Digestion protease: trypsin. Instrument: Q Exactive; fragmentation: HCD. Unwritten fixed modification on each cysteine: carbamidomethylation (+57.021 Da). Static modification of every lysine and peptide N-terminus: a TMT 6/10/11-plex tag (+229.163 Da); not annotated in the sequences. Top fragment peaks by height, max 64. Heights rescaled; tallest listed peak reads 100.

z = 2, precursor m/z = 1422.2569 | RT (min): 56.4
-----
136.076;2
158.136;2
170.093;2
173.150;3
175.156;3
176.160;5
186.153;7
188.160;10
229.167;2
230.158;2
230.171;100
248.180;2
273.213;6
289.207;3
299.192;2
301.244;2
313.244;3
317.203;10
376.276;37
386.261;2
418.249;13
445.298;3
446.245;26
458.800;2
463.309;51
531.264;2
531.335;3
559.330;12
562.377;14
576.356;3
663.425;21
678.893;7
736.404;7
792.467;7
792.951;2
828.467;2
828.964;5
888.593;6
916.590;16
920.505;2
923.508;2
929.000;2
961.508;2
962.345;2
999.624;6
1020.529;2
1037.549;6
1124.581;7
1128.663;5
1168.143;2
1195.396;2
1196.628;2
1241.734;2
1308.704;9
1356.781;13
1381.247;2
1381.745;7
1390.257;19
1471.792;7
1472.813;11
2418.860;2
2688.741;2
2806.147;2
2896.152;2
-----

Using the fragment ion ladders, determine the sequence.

The precursor, m/z 1422.2569 with charge state 2+, has neutral mass 2842.499 Da.

From a start of water plus a proton (19.018), the y ions read from the C-terminal end:
y1 376.276: +357.258 = K(+229.16)
y2 463.309: +87.033 = S
y3 562.377: +99.068 = V
y4 663.425: +101.048 = T
y5 792.467: +129.042 = E
y6 923.508: +131.041 = M
y7 1037.549: +114.041 = N
y8 1124.581: +87.032 = S
y10 1308.704: +184.123 = a gap that fits A + L/I (order open)
From the last y ion to the intact peptide (MH+): 1534.80 = a stretch that the mass alone does not identify

The b-ion series, read from the N-terminus, with a start of 1.007 (one proton):
b1 317.203: +316.196 = S with the terminal +229.16
b2 446.245: +129.042 = E
b3 559.330: +113.085 = L/I
b4 916.590: +357.260 = K(+229.16)

The complement of y 1308.704 lies 619.22 from b 916.590: a stretch that the mass alone does not identify

Putting the steps together: SELK[gap 619.22][gap 184.123]SNMETVSK. This is not a full sequence. L stands for leucine or isoleucine, which have the same mass.

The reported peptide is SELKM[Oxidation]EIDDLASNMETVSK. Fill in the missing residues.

M[Oxidation]EIDD weighs 619.216, for the gap of 619.22.
LA weighs 184.121, for the gap of 184.123.
Peptide mass: 2842.491 Da (calculated).

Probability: 99%
Annotated peaks: y1 at 376.276, y2 at 463.309, y3 at 562.377, y4 at 663.425, y5 at 792.467, y6 at 923.508, y7 at 1037.549, y8 at 1124.581, y10 at 1308.704, b1 at 317.203, b2 at 446.245, b3 at 559.330, b4 at 916.590, y2-18 at 445.298, y7-17 at 1020.529, b5-64 at 999.624, b6-64 at 1128.663, b8-64 at 1356.781, a1 at 289.207, a2 at 418.249, a3 at 531.335, a4 at 888.593, p-64^2 at 1390.257, cleaved tag at 230.171